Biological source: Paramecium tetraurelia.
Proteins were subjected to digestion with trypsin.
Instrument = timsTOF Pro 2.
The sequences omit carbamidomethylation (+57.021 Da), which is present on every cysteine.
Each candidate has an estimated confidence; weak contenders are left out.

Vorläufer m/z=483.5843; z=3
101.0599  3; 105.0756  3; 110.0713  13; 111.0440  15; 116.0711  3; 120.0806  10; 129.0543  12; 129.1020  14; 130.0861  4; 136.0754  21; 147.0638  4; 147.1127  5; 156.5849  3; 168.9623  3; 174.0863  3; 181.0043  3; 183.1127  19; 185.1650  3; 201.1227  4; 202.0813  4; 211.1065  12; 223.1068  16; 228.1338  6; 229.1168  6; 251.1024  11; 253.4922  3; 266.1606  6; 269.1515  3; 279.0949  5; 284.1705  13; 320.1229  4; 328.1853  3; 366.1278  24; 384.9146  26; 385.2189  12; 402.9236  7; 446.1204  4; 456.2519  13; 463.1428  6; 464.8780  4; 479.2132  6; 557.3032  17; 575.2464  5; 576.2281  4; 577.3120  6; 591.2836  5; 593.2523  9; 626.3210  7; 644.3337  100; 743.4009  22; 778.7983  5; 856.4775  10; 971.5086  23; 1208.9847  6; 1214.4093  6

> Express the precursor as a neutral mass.
1447.731 Da, i.e. (m/z − 1.00728) × 3.

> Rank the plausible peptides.
#1 LNSYDLVSTATHK [almost certain]

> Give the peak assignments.
  147.1127 y1
  284.1705 y2
  385.2189 y3
  456.2519 y4
  557.3032 y5
  644.3337 y6
  743.4009 y7
  856.4775 y8
  971.5086 y9
  228.1338 b2
  593.2523 b5
  129.1020 y1-H2O
  130.0861 y1-NH3
  266.1606 y2-H2O
  626.3210 y6-H2O
  211.1065 b2-NH3
  575.2464 b5-H2O
  576.2281 b5-NH3
  174.0863 int NS-CO
  201.1227 int DL-CO
  202.0813 int NS
  223.1068 int SY-CO
  229.1168 int DL
  251.1024 int SY
  279.0949 int YD
  328.1853 int DLV
  366.1278 int SYD
  479.2132 int SYDL
  110.0713 imm H
  136.0754 imm Y

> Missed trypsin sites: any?
None present.

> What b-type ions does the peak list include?
b2 and b5.

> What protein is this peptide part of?
Myb/SANT-like domain-containing protein (GSPATT00003695001, A0E6B3), residues 324 to 336 (shared; other genes: 1).